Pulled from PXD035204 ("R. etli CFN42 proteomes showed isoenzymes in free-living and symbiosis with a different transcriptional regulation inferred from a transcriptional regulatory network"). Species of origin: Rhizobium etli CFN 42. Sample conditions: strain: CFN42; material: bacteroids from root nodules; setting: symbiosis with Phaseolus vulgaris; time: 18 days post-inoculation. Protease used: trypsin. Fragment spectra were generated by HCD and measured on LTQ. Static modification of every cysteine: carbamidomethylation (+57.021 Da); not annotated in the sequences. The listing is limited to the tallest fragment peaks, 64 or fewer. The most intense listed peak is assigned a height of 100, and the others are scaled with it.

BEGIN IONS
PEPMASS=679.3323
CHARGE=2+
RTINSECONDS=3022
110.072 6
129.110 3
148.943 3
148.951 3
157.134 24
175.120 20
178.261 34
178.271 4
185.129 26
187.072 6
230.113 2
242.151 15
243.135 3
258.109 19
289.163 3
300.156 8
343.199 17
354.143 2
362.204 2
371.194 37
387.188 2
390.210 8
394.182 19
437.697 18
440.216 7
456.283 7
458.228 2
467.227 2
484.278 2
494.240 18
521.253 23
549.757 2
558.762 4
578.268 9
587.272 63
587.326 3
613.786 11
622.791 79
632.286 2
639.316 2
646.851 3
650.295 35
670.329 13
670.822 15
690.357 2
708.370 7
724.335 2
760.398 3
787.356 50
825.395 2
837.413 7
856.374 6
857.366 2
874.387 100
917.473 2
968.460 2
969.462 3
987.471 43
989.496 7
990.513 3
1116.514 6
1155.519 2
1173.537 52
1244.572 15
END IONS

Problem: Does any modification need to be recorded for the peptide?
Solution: Nope.

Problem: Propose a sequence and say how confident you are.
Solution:
1. IAGELSHEMTNR, 0.99

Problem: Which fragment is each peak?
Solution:
ion	m/z
imm H	110.072
a2	157.134
y1	175.120
b2	185.129
internal GE	187.072
b3	242.151
internal EL	243.135
internal AGE	258.109
y2	289.163
internal GEL	300.156
a4	343.199
internal SHE	354.143
b4	371.194
internal GELS	387.188
y3	390.210
y6^2	394.182
y7^2	437.697
a5	456.283
internal ELSH	467.227
b5	484.278
y8^2	494.240
y4	521.253
y9-H2O^2	549.757
y9^2	558.762
y10-H2O^2	578.268
y10^2	587.272
y11-H2O^2	613.786
y11^2	622.791
y5-H2O	632.286
y5	650.295
precursor-H2O^2	670.329
precursor-NH3^2	670.822
b7-H2O	690.357
b7	708.370
y6	787.356
b8	837.413
y7-H2O	856.374
y7-NH3	857.366
y7	874.387
b9	968.460
y8-H2O	969.462
y8	987.471
y9	1116.514
y10-H2O	1155.519
y10	1173.537
y11	1244.572

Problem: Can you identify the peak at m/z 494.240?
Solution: The ion observed at m/z 494.240 is y8^2. It represents the last 8 residues (LSHEMTNR), charge 2+.